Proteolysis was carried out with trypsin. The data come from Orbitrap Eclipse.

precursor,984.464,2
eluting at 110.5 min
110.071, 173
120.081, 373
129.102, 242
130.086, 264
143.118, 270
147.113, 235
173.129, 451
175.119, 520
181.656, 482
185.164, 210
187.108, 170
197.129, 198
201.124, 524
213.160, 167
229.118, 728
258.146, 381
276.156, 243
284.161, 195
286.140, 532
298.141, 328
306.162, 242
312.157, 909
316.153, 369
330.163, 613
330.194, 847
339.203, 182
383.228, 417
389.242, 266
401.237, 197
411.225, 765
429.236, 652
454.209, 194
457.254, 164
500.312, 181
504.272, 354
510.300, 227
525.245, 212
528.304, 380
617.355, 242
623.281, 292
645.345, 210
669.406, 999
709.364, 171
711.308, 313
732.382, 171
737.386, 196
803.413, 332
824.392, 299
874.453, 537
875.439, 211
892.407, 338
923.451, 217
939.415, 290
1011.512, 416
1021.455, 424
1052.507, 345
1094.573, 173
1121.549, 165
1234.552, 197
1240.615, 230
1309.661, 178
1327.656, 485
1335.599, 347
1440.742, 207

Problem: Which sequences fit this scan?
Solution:
* GLDVFTTNVESC[Carbamidomethyl]PIEMR | very strong, 99%

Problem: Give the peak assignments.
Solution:
175.119,y1
306.162,y2
645.345,y5
892.407,y7
1021.455,y8
1234.552,y10
1335.599,y11
286.140,b3
143.118,a2
258.146,a3
120.081,immonium F
Likely also present: LDTVVISTQHAADIDLEK (2+, m/z 984.52): y1 147.113, b2 229.118, y2 276.156, y3 389.242, b4 429.236, y4 504.272, b5 528.304, y5 617.355, y6 732.382, y7 803.413, y8 874.453, y9 1011.512, y11 1240.615, y12 1327.656, y13 1440.742